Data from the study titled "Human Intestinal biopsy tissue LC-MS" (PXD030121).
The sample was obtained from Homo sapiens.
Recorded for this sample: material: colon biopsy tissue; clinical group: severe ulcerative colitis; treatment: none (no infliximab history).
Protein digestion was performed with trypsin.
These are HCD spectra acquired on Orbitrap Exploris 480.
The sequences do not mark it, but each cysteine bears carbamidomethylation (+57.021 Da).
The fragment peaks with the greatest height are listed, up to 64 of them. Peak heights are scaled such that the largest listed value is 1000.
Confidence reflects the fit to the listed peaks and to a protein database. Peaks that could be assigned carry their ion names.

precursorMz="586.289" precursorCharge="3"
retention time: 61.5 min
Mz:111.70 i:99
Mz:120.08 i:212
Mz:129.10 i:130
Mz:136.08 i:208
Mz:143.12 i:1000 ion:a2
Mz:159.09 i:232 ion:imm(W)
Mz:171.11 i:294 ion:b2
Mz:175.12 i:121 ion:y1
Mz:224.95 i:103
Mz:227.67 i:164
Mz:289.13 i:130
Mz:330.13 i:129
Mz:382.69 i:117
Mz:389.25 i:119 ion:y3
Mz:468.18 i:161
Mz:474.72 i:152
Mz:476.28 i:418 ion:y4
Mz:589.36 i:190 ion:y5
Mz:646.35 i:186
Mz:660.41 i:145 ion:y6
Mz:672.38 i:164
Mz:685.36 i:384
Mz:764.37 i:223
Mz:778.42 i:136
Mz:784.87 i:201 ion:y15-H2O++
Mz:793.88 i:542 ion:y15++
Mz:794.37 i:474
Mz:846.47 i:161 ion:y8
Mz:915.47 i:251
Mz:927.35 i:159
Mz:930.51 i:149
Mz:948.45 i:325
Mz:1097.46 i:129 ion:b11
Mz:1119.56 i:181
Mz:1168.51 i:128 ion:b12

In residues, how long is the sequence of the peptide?
Number of residues: 17.

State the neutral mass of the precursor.
M = (m/z − 1.00728) × 3 = 1755.845 Da.

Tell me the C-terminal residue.
Residue: arginine (R).

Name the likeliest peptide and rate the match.
GLGDTGHSWADALSTIR, 99%

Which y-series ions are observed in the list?
y1, y3, y4, y5, y6, y8 and y15.

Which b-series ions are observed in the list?
b2, b11 and b12.